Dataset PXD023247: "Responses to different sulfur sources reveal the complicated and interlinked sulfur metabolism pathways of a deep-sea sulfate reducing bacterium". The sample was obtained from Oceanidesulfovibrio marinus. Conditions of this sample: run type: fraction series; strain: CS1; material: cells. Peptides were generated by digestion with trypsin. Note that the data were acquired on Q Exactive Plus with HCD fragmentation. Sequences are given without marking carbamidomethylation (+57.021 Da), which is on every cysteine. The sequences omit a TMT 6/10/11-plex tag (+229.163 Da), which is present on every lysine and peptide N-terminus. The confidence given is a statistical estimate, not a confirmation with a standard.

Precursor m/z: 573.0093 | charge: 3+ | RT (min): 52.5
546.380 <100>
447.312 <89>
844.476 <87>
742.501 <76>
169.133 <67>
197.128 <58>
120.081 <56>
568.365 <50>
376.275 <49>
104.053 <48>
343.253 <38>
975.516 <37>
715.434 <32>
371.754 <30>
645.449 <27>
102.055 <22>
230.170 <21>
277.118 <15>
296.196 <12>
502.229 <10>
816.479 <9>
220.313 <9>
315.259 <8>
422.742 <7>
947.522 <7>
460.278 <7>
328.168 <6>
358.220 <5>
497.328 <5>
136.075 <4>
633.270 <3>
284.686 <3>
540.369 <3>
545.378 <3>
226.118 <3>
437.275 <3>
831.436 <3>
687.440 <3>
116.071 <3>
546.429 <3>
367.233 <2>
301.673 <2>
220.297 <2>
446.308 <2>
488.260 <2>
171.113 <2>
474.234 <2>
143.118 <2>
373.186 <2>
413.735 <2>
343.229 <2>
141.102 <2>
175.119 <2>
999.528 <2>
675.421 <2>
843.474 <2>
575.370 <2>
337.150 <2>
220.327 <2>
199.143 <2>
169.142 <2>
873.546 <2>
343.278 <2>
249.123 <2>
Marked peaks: 376.275 [y(1)]; 447.312 [y(2)]; 546.380 [y(3)]; 645.449 [y(4)]; 742.501 [y(5)]; 371.754 [y(5)(2+)]; 873.546 [y(6)]; 437.275 [y(6)(2+)]; 343.253 [b(1)]; 497.328 [b(3)]; 568.365 [b(4)]; 715.434 [b(5)]; 844.476 [b(6)]; 975.516 [b(7)]; 315.259 [a(1)]; 540.369 [a(4)]; 687.440 [a(5)]; 816.479 [a(6)]; 947.522 [a(7)]; 143.118 [internal VA-28]; 169.133 [internal PV-28]; 171.113 [internal VA]; 197.128 [internal PV]; 199.143 [internal VV]; 226.118 [internal PGA]; 249.123 [internal FE-28]; 277.118 [internal FE]; 296.196 [internal PVV]; 328.168 [internal MPV]; 367.233 [internal PVVA]; 373.186 [internal PGAF]; 502.229 [internal PGAFE]; 633.270 [internal PGAFEM]; 102.055 [E immonium]; 104.053 [M immonium]; 120.081 [F immonium]; 230.170 [intact tag]
Peptide call: LPGAFEMPVVAK [99%]
Calculated monoisotopic mass: 1716.0050 Da
Precursor mass error: +0.6 ppm
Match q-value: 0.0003
Protein match: 6,7-dimethyl-8-ribityllumazine synthase (ribH, A0ABX6NGA3)
Residues: 56-67
Species: Oceanidesulfovibrio marinus
Residues the ladder does not order: P2-G3